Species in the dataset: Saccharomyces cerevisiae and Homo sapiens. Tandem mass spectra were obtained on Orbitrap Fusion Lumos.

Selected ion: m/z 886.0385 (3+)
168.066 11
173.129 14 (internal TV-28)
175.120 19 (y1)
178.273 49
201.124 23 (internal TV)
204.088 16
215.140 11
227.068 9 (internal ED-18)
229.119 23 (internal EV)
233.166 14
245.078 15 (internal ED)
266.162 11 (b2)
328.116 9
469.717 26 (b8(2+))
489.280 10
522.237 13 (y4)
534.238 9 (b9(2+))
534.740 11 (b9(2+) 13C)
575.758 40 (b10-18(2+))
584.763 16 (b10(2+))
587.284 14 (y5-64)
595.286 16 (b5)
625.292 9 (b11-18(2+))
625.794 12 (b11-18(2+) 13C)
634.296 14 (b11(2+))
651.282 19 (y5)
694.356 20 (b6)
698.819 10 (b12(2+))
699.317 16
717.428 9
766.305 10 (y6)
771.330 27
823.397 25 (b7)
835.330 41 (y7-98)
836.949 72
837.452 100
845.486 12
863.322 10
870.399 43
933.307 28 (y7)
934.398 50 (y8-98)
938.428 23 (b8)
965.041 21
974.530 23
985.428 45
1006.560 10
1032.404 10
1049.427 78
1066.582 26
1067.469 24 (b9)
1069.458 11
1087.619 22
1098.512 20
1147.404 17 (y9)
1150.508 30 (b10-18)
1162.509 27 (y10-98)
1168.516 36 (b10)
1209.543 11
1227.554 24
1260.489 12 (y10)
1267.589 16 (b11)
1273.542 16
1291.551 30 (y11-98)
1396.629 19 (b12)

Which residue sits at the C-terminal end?
Residue: arginine (R).

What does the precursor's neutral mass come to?
2655.094 Da, i.e. (m/z − 1.00728) × 3.

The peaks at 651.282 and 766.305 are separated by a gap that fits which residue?
For a gap of 115.023, the match is aspartate (D), with residue mass 115.027.

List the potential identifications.
HKAEEVEDETVELDVS(ph)DEEM(ox)AR
ID confidence: 99%